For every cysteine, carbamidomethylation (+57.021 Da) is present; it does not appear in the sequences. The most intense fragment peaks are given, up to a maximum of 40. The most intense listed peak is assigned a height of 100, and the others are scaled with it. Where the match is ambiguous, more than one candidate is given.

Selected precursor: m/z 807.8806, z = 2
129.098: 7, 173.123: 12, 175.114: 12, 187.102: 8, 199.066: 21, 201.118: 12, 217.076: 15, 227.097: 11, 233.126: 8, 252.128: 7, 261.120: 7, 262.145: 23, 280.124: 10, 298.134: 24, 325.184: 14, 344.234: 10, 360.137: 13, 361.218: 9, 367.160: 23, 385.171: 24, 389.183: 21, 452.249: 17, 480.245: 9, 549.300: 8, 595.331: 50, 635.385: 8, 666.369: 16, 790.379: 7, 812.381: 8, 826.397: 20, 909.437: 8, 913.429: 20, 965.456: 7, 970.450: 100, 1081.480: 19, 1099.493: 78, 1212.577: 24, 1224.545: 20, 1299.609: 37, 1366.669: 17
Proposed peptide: ESVSLEGSCAPHVSR
Est. probability: 99%
PTMs: only the fixed ones
Molecular formula: C65H107N21O25S
Precursor mass error: -0.1 ppm
Share of listed intensity explained: 52%
Neutral mass: 1613.747 Da
Stretches of unproven order: E1-V3, P11-H12, V13-R15
Interpreted peaks:
y3 361.218
b4-H2O 385.171
y5 595.331
y6 666.369
y7 826.397
y8 913.429
y9 970.450
y10-H2O 1081.480
y10 1099.493
y11 1212.577
y12 1299.609

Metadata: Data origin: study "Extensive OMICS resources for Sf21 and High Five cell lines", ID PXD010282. The study covers Spodoptera frugiperda and Trichoplusia ni. Experimental condition: strain: Sf21; material: cells; extract: tryptic peptides, high pH reversed-phase prefractionated; method: MaxQuant Andromeda peak list, HCD FTMS. Protein digestion was performed with trypsin. Fragment peaks have been charge-reduced to 1+ wherever their charge could be determined.